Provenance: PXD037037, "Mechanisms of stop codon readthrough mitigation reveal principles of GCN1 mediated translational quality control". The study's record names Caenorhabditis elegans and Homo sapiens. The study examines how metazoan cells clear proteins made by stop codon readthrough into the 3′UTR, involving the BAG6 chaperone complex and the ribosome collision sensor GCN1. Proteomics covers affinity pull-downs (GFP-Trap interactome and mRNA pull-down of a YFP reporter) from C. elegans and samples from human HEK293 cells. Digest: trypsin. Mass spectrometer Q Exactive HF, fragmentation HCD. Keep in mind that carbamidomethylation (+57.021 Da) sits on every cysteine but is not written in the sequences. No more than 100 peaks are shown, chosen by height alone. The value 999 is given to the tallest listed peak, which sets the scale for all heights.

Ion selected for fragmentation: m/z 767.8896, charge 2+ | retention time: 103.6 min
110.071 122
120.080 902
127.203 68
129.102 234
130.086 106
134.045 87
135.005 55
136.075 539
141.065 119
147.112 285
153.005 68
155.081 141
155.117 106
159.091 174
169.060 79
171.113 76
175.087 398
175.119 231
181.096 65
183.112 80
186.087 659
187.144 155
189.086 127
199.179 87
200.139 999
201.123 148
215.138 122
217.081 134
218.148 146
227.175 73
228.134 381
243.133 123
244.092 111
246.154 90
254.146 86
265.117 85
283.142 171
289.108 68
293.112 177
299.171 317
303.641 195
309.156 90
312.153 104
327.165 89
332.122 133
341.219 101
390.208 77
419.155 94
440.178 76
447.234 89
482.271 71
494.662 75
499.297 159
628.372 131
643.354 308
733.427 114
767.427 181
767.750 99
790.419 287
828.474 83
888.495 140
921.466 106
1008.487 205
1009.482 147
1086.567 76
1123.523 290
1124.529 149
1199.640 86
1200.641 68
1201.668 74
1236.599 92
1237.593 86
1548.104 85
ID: ANLLDSMFGSPGGLR - 0.99
Intensity explained: 37%
Bond coverage: 9 of 14
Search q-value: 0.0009
Protein: POZ-, AT hook-, and zinc finger-containing protein 1 (PATZ1, Q9HBE1)
Position in protein: 273-287
Species: Homo sapiens
Measured neutral mass: 1533.765 Da
Order not fixed by the main ion series: A1-N2, G9-S10, P11-L14
Peak identities: 175.119 (y1 +R) | 499.297 (y5) | 643.354 (y7 +GS) | 790.419 (y8 +F) | 921.466 (y9 +M) | 1008.487 (y10 +S) | 1123.523 (y11 +D) | 1236.599 (y12 +L) | 186.087 (b2 +AN) | 299.171 (b3 +L) | 482.271 (y5-17) | 169.060 (b2-17) | 228.134 (internal GGL) | 341.219 (internal NLL) | 120.080 (imm(F)) | 1009.482 (y10 M+1) | 1124.529 (y11 M+1) | 1237.593 (y12 M+1)